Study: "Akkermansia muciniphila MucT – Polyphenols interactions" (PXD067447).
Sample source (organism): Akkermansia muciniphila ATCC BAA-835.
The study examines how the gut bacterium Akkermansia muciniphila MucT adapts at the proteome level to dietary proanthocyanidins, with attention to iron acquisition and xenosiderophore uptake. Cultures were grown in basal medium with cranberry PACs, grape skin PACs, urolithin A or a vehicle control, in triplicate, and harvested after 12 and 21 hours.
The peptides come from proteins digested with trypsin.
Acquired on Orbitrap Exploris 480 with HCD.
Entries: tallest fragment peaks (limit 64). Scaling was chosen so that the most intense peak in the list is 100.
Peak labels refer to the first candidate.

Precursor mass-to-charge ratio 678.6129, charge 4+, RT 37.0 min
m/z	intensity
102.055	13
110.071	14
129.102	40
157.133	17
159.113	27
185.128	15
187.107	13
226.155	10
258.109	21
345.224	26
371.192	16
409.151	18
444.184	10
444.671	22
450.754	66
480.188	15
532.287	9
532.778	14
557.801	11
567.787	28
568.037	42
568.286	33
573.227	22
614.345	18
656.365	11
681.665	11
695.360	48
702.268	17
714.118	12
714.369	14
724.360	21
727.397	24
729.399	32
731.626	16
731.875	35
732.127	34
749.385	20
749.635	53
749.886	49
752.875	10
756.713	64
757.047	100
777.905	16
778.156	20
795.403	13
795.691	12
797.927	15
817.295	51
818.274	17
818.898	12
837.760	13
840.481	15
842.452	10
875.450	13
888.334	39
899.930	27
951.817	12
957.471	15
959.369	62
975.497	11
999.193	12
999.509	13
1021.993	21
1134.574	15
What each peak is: 102.06 Imm-E, 110.07 Imm-H, 159.11 a2, 187.11 b2, 532.78 y9 2+, 695.36 y12 2+, 724.36 y19 3+, 727.40 y6-H2O, 752.88 y13 2+, 842.45 y22 3+, 975.50 b18-NH3 2+
Suggested sequence: SVILKHLDGLMDPLDGYVEIDGRR
Certainty: probable
Runners-up: none close
Monoisotopic mass: 2710.4112 Da
Precursor mass error: +4.1 ppm
Matched intensity: 14%
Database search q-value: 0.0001
Order taken from the database: S1-V2, I3-K5, H6-M11, P13-D15, G16-R24